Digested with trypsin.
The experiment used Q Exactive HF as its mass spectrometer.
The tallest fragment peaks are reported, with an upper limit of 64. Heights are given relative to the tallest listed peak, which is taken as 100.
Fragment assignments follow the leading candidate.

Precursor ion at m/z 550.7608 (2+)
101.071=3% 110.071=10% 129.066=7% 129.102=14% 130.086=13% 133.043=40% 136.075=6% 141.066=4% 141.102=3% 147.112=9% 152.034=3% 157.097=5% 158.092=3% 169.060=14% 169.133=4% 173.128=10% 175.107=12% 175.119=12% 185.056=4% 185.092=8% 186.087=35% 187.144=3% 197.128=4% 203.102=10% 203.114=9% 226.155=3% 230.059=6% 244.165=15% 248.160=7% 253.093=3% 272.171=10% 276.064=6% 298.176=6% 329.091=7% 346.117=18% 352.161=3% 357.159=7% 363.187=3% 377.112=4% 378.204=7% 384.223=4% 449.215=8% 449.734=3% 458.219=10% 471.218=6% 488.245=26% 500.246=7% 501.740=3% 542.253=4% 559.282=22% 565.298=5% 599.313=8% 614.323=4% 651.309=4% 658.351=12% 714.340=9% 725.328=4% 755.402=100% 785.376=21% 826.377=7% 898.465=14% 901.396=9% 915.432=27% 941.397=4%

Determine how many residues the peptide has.
Residues: 10.

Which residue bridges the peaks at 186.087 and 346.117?
The observed gap, 160.030, agrees with the residue mass of cysteine (C) with carbamidomethylation, 160.031.

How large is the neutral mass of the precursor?
Subtract 1.00728 from the m/z and multiply the result by 2: 1099.507 Da.

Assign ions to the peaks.
175.119 is y1 +R | 488.245 is y4 +PSE | 559.282 is y5 +A | 658.351 is y6 +V | 755.402 is y7 +P | 378.204 is y7++ | 915.432 is y8 +C(cam) | 458.219 is y8++ | 186.087 is b2 +GQ | 346.117 is b3 +C(cam) | 471.218 is y4-NH3 | 449.215 is y8-H2O++ | 169.060 is b2-NH3 | 329.091 is b3-NH3 | 158.092 is a2 | 157.097 is PS-CO internal | 169.133 is PV-CO internal | 185.092 is PS internal | 197.128 is PV internal | 357.159 is C(cam)PV internal | 101.071 is immonium Q | 133.043 is immonium C(cam)

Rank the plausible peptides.
GQC(cam)PVAPSER
ID confidence: very strong, 99%